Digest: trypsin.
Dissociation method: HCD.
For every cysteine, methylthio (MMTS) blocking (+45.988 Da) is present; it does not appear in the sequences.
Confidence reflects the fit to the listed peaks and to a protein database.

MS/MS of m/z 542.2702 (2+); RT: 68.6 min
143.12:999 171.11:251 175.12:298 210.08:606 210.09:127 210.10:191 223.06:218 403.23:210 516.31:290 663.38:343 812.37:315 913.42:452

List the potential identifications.
GITCFIVER (prob. 99%)

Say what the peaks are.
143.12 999 a2
171.11 251 b2
175.12 298 y1
210.08 606 none
210.09 127 none
210.10 191 none
223.06 218 none
403.23 210 y3
516.31 290 y4
663.38 343 y5
812.37 315 y6
913.42 452 y7

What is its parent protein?
Short/branched chain specific acyl-CoA dehydrogenase, mitochondrial (acdh-1, H2KZG6, Caenorhabditis elegans), residues 222 to 230.

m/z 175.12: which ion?
That's y1 at m/z 175.12, in other words the last residue (R), charge 1+.

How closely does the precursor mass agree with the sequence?
Taking 542.2699 as the calculated m/z, the error equals +0.5 ppm.

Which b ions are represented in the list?
b2.